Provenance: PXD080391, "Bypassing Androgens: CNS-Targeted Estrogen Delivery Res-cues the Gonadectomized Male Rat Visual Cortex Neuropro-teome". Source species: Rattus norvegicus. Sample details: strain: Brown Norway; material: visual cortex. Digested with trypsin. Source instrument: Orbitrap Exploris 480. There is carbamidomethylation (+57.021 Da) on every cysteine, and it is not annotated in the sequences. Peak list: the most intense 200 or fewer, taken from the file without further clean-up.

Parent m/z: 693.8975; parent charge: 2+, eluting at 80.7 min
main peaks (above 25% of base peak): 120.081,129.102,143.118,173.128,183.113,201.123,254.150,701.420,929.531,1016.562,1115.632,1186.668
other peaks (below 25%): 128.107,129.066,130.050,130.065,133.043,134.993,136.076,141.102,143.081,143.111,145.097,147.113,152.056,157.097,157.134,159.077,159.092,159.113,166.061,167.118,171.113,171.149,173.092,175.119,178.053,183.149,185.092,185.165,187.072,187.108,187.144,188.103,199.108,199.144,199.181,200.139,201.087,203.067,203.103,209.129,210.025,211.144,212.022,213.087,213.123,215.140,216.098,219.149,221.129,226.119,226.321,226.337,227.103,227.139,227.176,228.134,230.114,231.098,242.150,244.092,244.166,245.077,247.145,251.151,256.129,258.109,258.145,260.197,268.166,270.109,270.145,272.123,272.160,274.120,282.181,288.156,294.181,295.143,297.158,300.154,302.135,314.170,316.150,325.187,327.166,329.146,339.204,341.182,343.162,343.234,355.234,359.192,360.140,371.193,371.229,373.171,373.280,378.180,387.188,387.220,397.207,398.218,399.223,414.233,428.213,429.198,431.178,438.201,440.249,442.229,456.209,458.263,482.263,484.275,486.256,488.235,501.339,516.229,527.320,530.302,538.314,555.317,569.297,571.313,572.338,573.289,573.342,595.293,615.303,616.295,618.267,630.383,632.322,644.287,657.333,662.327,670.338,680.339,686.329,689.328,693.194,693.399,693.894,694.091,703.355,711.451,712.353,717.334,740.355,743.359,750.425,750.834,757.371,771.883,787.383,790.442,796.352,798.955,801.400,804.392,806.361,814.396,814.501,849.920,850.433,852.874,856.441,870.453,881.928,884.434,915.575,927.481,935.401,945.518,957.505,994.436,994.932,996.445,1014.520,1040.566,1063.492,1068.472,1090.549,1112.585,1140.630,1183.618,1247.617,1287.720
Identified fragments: 129.102 [y1-H2O], 143.118 [internal-AV-CO], 145.097 [internal-TA-CO], 147.113 [y1], 159.113 [internal-VS-CO], 171.113 [internal-AV], 173.092 [internal-TA], 173.128 [a2], 183.113 [b2-H2O], 187.108 [internal-VS], 199.181 [internal-LL-CO], 201.087 [internal-AE], 201.123 [b2], 203.067 [internal-SD], 227.176 [internal-LL], 230.114 [internal-EQ-CO], 242.150 [internal-QL], 244.166 [a3], 254.150 [b3-H2O], 258.109 [internal-EQ], 258.145 [internal-AVS], 260.197 [y2], 272.160 [b3], 300.154 [internal-DIA], 302.135 [internal-VSD], 314.170 [internal-IAE], 316.150 [internal-SDI], 329.146 [internal-AEQ], 343.234 [a4], 355.234 [internal-QLL], 359.192 [internal-TAVS], 371.193 [internal-EQL], 371.229 [b4], 373.171 [internal-AVSD], 373.280 [y3], 387.188 [internal-SDIA], 429.198 [internal-DIAE], 440.249 [b5-H2O], 442.229 [internal-IAEQ], 458.263 [b5], 484.275 [internal-EQLL], 501.339 [y4], 573.289 [b6], 630.383 [y5], 693.894 [p(2+)], 701.420 [y6], 814.501 [y7], 929.531 [y8], 1014.520 [b10], 1016.562 [y9], 1115.632 [y10], 1186.668 [y11], 1287.720 [y12]
Putative peptide: VTAVSDIAEQLLK - very high
Modified residues: none; Theoretical neutral mass: 1385.7766 Da; Explained intensity: 62%; Species: Rattus norvegicus; Stretches of unproven order: none